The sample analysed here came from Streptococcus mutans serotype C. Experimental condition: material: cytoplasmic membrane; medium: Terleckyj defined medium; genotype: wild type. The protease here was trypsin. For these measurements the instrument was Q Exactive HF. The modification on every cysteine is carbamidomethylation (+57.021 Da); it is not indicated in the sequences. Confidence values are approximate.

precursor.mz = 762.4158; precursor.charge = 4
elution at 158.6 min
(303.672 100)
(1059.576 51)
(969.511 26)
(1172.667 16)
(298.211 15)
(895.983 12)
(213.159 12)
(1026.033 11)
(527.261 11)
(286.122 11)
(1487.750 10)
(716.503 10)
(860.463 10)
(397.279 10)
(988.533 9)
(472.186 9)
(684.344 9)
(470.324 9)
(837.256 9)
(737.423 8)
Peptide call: AIIVADPGMLQFGFVDTVLAQLSLRDEK
Reliability: very likely
Modifications: none; Chemical formula: C138H224N34O41S; Share of listed intensity explained: 51%; Bond coverage: 8 of 27
Peak labels: int(IV) 213.159; int(PGM) 286.122; b3 298.211; b4 397.279; int(PGMLQ) 527.261; b8 737.423; y16²⁺ 895.983; y17²⁺ 969.511; y8 988.533; y9 1059.576; y10 1172.667